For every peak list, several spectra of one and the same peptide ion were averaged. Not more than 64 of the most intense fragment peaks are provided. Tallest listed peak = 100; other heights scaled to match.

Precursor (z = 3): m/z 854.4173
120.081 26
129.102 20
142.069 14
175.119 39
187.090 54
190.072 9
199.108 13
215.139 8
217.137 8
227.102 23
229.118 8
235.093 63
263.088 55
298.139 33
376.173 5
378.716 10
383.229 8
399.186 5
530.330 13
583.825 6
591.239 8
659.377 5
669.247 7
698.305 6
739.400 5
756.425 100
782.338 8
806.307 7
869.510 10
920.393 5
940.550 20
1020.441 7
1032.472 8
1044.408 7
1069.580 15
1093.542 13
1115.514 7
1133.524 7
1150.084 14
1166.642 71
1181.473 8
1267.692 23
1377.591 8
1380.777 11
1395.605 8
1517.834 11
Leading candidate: MMIDEDTHAHLTPEAIPELLER
Est. probability: 99%
Molecular formula: C110H177N29O37S2 | Calculated monoisotopic mass: 2560.2302 Da | Explained intensity: 76% | Bond coverage: 13 of 21 | Protein's organism: Escherichia coli | Order not fixed by the main ion series: D4-A9, L19-E21
Peaks accounted for: 175.119 [y_1]; 199.108 [internal-TP]; 215.139 [internal-LT]; 227.102 [internal-PE]; 229.118 [internal-ID]; 235.093 [a_2]; 263.088 [b_2]; 298.139 [internal-PEA]; 376.173 [b_3]; 378.716 [y_6++]; 399.186 [internal-TPEA]; 530.330 [y_4]; 583.825 [y_10++]; 591.239 [b_10++]; 659.377 [y_5]; 698.305 [b_12++]; 739.400 [y_6-NH3]; 756.425 [y_6]; 869.510 [y_7]; 940.550 [y_8]; 1044.408 [b_9]; 1069.580 [y_9]; 1093.542 [y_19++]; 1150.084 [y_20++]; 1166.642 [y_10]; 1181.473 [b_10]; 1267.692 [y_11]; 1377.591 [b_12-H2O]; 1380.777 [y_12]; 1395.605 [b_12]; 1517.834 [y_13]

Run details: Organism(s): Escherichia coli. The fragmentation method was HCD.